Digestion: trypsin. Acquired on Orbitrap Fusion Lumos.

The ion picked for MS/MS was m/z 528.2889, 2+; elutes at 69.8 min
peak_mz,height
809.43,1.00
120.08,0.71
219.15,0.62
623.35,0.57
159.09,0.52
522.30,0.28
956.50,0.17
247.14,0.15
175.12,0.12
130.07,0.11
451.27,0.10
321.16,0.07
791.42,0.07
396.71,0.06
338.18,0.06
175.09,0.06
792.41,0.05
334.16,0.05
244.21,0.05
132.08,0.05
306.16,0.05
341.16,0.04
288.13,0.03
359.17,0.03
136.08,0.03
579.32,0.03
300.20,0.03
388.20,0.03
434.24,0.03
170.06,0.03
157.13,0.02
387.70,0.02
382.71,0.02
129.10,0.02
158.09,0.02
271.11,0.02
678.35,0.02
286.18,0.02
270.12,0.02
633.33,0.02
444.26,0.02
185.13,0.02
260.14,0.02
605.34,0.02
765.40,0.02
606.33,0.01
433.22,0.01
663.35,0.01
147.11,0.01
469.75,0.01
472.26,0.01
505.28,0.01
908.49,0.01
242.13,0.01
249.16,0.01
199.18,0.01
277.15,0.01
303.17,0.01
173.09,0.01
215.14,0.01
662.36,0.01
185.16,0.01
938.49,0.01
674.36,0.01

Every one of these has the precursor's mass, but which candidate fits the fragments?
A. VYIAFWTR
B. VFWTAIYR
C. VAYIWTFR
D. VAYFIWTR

Chosen: B (VFWTAIYR). Matched b and y ions stand at 2 for A, 9 for B, 3 for C and 2 for D.

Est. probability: 0.99
Peaks accounted for:
immonium F: 120.08
immonium Y: 136.08
internal AI-CO: 157.13
y1-NH3: 158.09
immonium W: 159.09
internal TA: 173.09
y1: 175.12
internal AI: 185.13
a2: 219.15
b2: 247.14
internal IY-CO: 249.16
internal WT-CO: 260.14
internal WT-H2O: 270.12
internal IY: 277.15
internal TAI: 286.18
internal WT: 288.13
y5-H2O²⁺: 303.17
internal FW-CO: 306.16
y2-NH3: 321.16
internal FW: 334.16
y2: 338.18
internal WTA-H2O: 341.16
internal WTA: 359.17
y6-NH3²⁺: 396.71
b3: 433.22
y3-NH3: 434.24
y3: 451.27
y7-H2O²⁺: 469.75
internal WTAI: 472.26
y4-NH3: 505.28
y4: 522.30
y5-H2O: 605.34
y5-NH3: 606.33
y5: 623.35
y6-H2O: 791.42
y6: 809.43
y7-H2O: 938.49
y7: 956.50